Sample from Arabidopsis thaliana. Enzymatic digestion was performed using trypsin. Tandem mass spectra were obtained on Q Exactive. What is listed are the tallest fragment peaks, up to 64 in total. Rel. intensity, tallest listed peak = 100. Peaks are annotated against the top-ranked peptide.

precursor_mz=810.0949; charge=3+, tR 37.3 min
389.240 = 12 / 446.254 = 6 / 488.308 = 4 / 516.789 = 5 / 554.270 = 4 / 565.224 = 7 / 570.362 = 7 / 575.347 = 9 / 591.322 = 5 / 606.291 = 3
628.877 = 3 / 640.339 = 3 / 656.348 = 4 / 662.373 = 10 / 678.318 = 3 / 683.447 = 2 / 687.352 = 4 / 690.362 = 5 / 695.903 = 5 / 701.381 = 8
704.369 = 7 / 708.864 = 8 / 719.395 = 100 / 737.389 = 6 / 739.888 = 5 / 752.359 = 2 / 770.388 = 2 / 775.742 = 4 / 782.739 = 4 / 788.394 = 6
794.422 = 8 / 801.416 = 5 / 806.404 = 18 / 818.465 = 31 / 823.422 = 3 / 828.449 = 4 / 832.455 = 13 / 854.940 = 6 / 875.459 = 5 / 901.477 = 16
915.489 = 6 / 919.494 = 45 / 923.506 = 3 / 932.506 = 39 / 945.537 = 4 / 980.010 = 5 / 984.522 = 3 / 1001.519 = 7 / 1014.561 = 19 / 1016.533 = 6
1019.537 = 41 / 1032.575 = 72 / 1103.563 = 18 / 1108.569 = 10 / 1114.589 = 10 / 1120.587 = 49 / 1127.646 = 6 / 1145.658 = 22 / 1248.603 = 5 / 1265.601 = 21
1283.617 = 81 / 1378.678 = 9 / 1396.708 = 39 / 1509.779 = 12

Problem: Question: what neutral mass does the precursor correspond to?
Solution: A neutral mass of 2427.263 Da follows from (m/z − 1.00728) × 3.

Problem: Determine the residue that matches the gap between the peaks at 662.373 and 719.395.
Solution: A difference of 57.022 is observed; it matches glycine (G), residue mass 57.021.

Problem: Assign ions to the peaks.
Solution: 389.240 y3, 488.308 y4, 575.347 y5, 662.373 y6, 719.395 y7, 818.465 y8, 932.506 y9, 1019.537 y10, 1120.587 y11, 1283.617 y12, 1396.708 y13, 1509.779 y14, 1114.589 y20++, 806.404 b7, 919.494 b8, 1032.575 b9, 516.789 b9++, 1145.658 b10, 701.381 y7-H2O, 1001.519 y10-H2O, 1103.563 y11-NH3, 1265.601 y12-H2O, 687.352 b6-H2O, 788.394 b7-H2O, 901.477 b8-H2O, 1014.561 b9-H2O, 1127.646 b10-H2O, 739.888 b13-H2O++

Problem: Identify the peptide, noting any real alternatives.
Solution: TVDFKNTLLIM[+31.9898]TSNVGSSVIEK 90%

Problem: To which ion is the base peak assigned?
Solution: It is y7 at m/z 719.395: the last 7 residues (GSSVIEK), charge 1+.

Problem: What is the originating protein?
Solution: Chaperone protein ClpC1, chloroplastic (CLPC1, Q9FI56), residues 746 to 767; number of other genes with the same peptide: 4.